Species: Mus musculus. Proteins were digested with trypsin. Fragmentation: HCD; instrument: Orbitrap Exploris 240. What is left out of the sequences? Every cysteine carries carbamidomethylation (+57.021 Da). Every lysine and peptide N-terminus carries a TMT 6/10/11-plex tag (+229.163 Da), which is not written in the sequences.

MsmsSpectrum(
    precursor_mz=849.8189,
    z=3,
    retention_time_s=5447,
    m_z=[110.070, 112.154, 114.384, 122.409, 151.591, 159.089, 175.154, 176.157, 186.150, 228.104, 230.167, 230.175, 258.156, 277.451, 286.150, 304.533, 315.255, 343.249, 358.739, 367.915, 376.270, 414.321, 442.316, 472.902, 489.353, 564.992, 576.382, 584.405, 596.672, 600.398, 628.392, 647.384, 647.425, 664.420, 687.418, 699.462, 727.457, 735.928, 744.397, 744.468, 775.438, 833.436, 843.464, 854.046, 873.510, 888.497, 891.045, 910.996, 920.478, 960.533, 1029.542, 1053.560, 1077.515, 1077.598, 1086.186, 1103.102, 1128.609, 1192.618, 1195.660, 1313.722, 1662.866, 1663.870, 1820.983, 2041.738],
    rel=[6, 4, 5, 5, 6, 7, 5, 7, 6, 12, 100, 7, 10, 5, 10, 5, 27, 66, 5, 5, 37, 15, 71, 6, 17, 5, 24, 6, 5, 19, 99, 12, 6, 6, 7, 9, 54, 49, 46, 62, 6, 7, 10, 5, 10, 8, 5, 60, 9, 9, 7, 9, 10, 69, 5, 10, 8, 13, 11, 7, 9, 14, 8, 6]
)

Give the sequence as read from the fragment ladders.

From precursor m/z 849.8189 and charge 3+, the neutral mass comes to 2546.435 Da.

The y ions, taken from the C-terminus, build up from water plus a proton (19.018):
y1 376.270: +357.252 = K(+229.16)
y2 489.353: +113.083 = L/I
y3 576.382: +87.029 = S
y4 647.425: +71.043 = A
y5 744.468: +97.043 = P
y6 873.510: +129.042 = E
y8 1077.598: +204.088 = a gap that could be F + G
y9 1192.618: +115.020 = possibly D
y? 1820.983: +628.365 = an unresolved gap
Last y ion to MH+: 726.46 = an unresolved gap

b-ion series, N-terminus onward, starting at 1.007 (a proton):
b1 343.249: +342.242 = L/I with the terminal +229.16
b2 442.316: +99.067 = V
b3 628.392: +186.076 = W
b4 727.457: +99.065 = V

These singly charged ions give only part of the sequence: LVWV[628.365 Da][115.020 Da][204.088 Da]EPASLK. Leu and Ile weigh the same, so both are written L.

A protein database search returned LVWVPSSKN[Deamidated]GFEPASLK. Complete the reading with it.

PSSK[TMT6plex] accounts for the 628.365 gap (calc. 628.375).
N[Deamidated] accounts for the 115.020 gap (calc. 115.027).
GF accounts for the 204.088 gap (calc. 204.090).
Total: 2546.472 Da calculated, 2546.435 Da from the precursor.

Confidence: 0.99
Matched peaks: {"376.27": "y1", "489.35": "y2", "576.38": "y3", "647.43": "y4", "744.47": "y5", "873.51": "y6", "1077.60": "y8", "1192.62": "y9", "775.44": "y10++", "1820.98": "y13", "911.00": "y13++", "960.53": "y14++", "1053.56": "y15++", "1103.10": "y16++", "343.25": "b1", "442.32": "b2", "628.39": "b3", "727.46": "b4", "735.93": "b9++", "315.26": "a1", "414.32": "a2", "600.40": "a3", "699.46": "a4", "258.16": "internal VW-CO", "286.15": "internal VW", "744.40": "internal PSSKN[Deamidated]", "159.09": "Imm-W", "230.17": "intact tag"}